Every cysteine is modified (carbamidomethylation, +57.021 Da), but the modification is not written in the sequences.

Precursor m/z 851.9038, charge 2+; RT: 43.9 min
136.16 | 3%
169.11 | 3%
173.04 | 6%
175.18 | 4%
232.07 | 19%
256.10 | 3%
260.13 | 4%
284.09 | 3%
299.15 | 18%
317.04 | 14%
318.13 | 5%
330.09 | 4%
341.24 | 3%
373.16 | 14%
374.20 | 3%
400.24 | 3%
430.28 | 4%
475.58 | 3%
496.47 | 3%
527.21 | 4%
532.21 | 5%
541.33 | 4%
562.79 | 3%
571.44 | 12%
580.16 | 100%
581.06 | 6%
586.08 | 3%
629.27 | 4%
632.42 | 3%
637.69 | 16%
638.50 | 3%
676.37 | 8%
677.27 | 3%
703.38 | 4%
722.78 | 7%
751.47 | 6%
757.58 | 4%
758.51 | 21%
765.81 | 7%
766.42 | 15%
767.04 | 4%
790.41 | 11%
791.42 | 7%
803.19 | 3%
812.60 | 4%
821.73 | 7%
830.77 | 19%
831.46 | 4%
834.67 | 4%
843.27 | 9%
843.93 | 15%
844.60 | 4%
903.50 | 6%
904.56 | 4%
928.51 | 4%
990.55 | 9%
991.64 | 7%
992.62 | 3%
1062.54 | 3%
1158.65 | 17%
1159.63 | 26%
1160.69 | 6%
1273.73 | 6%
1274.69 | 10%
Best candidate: [+43.0058]-ESGIDPASLNGSGKDGR (prob. 0.90)
PTMs: carbamylation on the N-terminus | Calculated mass: 1701.7918 Da | Mass error: +0.7 ppm | Matched intensity: 51% | Bond coverage: 11 of 16 | Order taken from the database: P6-A7, G11-S12, G13-G16
Ions assigned: 175.18 y1 | 532.21 y5 | 676.37 y7 | 790.41 y8 | 903.50 y9 | 990.55 y10 | 1158.65 y12 | 580.16 y12^2 | 1273.73 y13 | 637.69 y13^2 | 173.04 b1 | 260.13 b2 | 317.04 b3 | 430.28 b4 | 330.09 y3-17 | 299.15 b3-18 | 527.21 b5-18 | 232.07 a2 or y2 | 843.27 precursor-18^2 | 677.27 y7 M+1 | 791.42 y8 M+1 | 904.56 y9 M+1 | 991.64 y10 M+1

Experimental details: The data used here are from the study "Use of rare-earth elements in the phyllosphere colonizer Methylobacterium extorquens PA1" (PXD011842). Species: Methylorubrum extorquens PA1. The sample: strain: PA1; material: bacterial cells. The digest was prepared with trypsin. The peptide ions were fragmented by HCD; the mass spectrometer was Orbitrap Fusion. The fragment scans are low resolution (about ±0.5 m/z).